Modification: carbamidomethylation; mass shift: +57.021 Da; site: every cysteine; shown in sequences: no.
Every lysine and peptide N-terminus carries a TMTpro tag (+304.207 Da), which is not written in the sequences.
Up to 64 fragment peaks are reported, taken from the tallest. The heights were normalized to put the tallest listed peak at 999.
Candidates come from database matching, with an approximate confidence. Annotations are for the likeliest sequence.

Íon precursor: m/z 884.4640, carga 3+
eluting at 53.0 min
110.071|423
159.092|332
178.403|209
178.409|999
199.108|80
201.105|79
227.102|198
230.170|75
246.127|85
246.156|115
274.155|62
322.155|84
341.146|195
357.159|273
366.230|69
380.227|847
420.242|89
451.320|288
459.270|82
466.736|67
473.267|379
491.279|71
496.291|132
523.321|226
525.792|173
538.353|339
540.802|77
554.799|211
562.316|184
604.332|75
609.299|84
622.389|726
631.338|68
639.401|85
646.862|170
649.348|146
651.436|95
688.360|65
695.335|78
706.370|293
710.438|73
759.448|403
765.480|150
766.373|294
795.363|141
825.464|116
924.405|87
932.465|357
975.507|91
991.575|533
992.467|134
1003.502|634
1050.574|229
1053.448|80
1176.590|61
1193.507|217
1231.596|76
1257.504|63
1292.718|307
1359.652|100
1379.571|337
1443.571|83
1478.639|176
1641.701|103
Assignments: b8 (1003.502) | y6 (991.575) | b2-H2O (473.267) | b7 (932.465) | y2 (538.353) | y9 (1292.718) | b5 (706.370) | y1 (451.320) | internal-PMQ (357.159) | internal-PEN (341.146) | b3 (562.316) | y9 2+ (646.862) | y4 (765.480) | b4 (649.348) | y6 2+ (496.291) | b11 (1359.652) | y3 (651.436) | a8 (975.507) | b1 (420.242) | b10 (1231.596) | b2 (491.279) | b4-H2O (631.338) | b5-H2O (688.360)
Plausible peptides: {"DAASGPEAPMQPGFPENLSK": 0.99}
Modifications: only the fixed ones | Elemental formula: C104[13C]14H185N25[15N]4O37S | Calculated monoisotopic mass: 2650.3558 Da | Error: +5.4 ppm | Share of listed intensity explained: 38% | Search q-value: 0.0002 | Protein match: 2-aminoethanethiol dioxygenase (ADO, Q96SZ5) | Species: Homo sapiens | Precursor neutral mass: 2650.370 Da

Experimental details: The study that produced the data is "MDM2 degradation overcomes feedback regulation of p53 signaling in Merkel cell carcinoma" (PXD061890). The sample analysed here came from Homo sapiens. The peptides come from proteins digested with trypsin. Acquisition: HCD on Orbitrap Fusion Lumos.